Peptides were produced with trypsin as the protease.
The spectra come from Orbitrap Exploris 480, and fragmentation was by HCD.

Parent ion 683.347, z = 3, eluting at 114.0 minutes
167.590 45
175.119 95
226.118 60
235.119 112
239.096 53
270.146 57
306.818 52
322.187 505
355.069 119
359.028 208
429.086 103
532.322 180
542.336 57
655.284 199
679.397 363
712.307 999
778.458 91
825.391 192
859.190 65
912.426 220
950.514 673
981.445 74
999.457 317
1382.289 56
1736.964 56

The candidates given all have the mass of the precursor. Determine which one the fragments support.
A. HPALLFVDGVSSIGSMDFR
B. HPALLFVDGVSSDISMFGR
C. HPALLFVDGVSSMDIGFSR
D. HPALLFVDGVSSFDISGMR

(A)

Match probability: 0.99
Fragment matches:
- y1, 175.119
- y2, 322.187
- y5, 655.284
- y6, 712.307
- y7, 825.391
- y8, 912.426
- y9, 999.457
- b2, 235.119
- b5, 532.322
- b6, 679.397
- b7, 778.458
- b9, 950.514
- y9-H2O, 981.445
- int. PALLF, 542.336